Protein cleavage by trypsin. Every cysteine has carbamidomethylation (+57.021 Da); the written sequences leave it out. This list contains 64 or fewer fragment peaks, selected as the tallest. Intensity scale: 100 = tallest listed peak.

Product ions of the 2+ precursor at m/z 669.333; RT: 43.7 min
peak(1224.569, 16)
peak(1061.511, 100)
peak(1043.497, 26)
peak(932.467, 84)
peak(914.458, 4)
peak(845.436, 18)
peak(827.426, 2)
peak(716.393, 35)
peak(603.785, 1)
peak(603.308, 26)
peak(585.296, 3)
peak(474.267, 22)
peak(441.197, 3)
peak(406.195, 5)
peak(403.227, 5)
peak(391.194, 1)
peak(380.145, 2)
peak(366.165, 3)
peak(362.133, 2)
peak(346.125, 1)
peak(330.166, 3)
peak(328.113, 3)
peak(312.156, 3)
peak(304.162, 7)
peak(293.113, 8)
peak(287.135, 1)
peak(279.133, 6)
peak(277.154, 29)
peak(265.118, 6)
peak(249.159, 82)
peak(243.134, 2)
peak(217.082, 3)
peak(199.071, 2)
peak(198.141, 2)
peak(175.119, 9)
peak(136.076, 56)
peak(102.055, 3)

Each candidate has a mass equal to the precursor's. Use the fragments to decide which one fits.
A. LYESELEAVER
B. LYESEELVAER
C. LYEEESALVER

Option A. Per candidate, the matched b and y ions number 12 for A, 10 for B and 8 for C.

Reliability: 0.99
Identified fragments:
102.055,imm. E
136.076,imm. Y
175.119,y1
199.071,internal ES-H2O
217.082,internal ES
243.134,internal EL
249.159,a2
265.118,internal YE-CO
277.154,b2
287.135,y2-NH3
293.113,internal YE
304.162,y2
312.156,internal SEL-H2O
328.113,internal ESE-H2O
330.166,internal SEL
346.125,internal ESE
362.133,internal YES-H2O
380.145,internal YES
403.227,y3
406.195,b3
474.267,y4
585.296,y5-H2O
603.308,y5
603.785,y10-H2O++
716.393,y6
827.426,y7-H2O
845.436,y7
914.458,y8-H2O
932.467,y8
1043.497,y9-H2O
1061.511,y9
1224.569,y10